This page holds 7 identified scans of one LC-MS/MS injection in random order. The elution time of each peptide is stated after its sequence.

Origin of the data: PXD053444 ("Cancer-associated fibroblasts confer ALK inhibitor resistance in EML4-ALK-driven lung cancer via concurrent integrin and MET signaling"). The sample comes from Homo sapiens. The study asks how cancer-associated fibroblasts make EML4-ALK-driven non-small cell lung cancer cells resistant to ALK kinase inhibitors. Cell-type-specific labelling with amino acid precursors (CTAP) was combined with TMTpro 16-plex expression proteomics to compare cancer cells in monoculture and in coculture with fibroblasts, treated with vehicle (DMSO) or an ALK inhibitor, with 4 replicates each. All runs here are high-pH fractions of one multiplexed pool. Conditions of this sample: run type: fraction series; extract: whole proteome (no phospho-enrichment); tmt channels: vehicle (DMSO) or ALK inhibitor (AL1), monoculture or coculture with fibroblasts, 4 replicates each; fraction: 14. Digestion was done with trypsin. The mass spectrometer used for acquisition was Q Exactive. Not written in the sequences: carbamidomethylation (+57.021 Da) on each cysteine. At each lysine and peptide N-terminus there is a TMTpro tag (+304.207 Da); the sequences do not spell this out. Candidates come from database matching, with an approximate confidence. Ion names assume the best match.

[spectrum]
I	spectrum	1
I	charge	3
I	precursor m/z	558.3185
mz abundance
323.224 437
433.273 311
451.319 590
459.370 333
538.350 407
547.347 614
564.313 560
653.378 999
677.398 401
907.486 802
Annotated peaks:
mz,ion
451.319,y1
538.350,y2
653.378,y3
433.273,b1
564.313,b2
677.398,b3
907.486,b5
Candidates, best first: {"QMLTEIDSK": "high, 99%"}
Eluted at 54.3 min

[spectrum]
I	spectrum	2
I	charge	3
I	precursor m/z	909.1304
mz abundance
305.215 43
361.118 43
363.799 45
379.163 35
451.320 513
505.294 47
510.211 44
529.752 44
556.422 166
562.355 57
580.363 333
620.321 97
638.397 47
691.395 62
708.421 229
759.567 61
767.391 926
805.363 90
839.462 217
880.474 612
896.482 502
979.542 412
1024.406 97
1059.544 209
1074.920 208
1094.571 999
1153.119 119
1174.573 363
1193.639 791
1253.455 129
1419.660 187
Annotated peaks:
mz,ion
451.320,y1
580.363,y2
708.421,y3
839.462,y4
896.482,y5
1059.544,y6
1174.573,y7
1419.660,y9
505.294,b2
620.321,b3
767.391,b4
880.474,b5
979.542,b6
1094.571,b7
1193.639,b8
562.355,y2-H2O
691.395,y3-NH3
361.118,internal NMD
305.215,tag ion
Candidates, best first: {"AEDFIVDVINMDYGMQEK": "high, 99%"}
Eluted at 88.9 min

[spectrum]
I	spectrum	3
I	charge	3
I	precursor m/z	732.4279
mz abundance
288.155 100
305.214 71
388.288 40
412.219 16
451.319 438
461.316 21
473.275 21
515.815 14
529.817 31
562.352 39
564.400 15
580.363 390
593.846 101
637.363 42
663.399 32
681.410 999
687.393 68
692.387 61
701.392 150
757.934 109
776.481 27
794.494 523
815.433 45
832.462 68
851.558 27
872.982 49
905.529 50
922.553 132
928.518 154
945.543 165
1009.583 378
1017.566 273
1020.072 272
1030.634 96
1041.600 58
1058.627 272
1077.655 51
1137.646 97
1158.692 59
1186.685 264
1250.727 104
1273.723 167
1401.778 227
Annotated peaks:
mz,ion
451.319,y1
580.363,y2
681.410,y3
794.494,y4
922.553,y5
1009.583,y6
1137.646,y7
1250.727,y8
461.316,b1
832.462,b4
945.543,b5
473.275,b5 2+
1058.627,b6
529.817,b6 2+
1186.685,b7
593.846,b7 2+
1273.723,b8
637.363,b8 2+
1401.778,b9
701.392,b9 2+
757.934,b10 2+
872.982,b12 2+
562.352,y2-H2O
663.399,y3-H2O
776.481,y4-H2O
905.529,y5-NH3
815.433,b4-NH3
928.518,b5-NH3
1041.600,b6-NH3
692.387,b9-H2O 2+
1030.634,a6
1158.692,a7
305.214,tag ion
Candidates, best first: {"RNQELLQSQLTEK": "high, 99%"}
Eluted at 44.4 min

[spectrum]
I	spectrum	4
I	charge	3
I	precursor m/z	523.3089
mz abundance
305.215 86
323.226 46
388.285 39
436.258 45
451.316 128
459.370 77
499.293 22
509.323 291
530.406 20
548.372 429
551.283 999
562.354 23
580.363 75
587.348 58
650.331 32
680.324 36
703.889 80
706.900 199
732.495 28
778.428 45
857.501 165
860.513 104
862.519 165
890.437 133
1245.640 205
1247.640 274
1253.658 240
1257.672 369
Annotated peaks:
mz,ion
451.316,y1
548.372,y2
732.495,y4
509.323,y6 2+
436.258,b1
551.283,b2
680.324,b3
890.437,b5-NH3
305.215,tag ion
Candidates, best first: {"MDERALPK": "high, 99%"}
Eluted at 40.0 min

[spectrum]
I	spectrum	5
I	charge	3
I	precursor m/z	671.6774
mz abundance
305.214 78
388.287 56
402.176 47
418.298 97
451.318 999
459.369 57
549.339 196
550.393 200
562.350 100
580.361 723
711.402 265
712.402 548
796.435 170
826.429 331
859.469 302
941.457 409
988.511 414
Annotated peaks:
mz,ion
451.318,y1
580.361,y2
796.435,y4
418.298,b1
549.339,b2
712.402,b3
859.469,b4
988.511,b5
562.350,y2-H2O
305.214,tag ion
Candidates, best first: {"LMYFENDSEEK": "high, 99%"}
Eluted at 61.0 min

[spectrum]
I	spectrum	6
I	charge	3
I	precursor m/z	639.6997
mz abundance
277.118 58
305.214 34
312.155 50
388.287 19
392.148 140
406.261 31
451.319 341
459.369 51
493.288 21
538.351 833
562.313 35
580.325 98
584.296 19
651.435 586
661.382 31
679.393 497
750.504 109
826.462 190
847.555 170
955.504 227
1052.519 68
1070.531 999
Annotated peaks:
mz,ion
451.319,y1
538.351,y2
651.435,y3
750.504,y4
847.555,y5
406.261,b1
493.288,b2
580.325,b3
679.393,b4
826.462,b5
955.504,b6
1070.531,b7
562.313,b3-H2O
661.382,b4-H2O
1052.519,b7-H2O
277.118,internal FE
312.155,internal DPV
305.214,tag ion
Candidates, best first: {"TSSVFEDPVISK": "high, 99%"}
Eluted at 59.0 min

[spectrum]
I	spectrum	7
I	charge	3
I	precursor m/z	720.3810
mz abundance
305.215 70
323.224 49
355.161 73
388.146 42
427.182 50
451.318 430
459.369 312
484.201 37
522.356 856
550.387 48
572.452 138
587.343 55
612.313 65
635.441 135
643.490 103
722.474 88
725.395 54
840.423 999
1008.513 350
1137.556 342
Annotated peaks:
mz,ion
451.318,y1
522.356,y2
635.441,y3
722.474,y4
612.313,b2
725.395,b3
840.423,b4
1008.513,b6
1137.556,b7
355.161,internal PAEG
388.146,internal GENS
484.201,internal PAEGE
305.215,tag ion
Candidates, best first: {"FCLDPAEGENSIAK": "high, 99%"}
Eluted at 61.1 min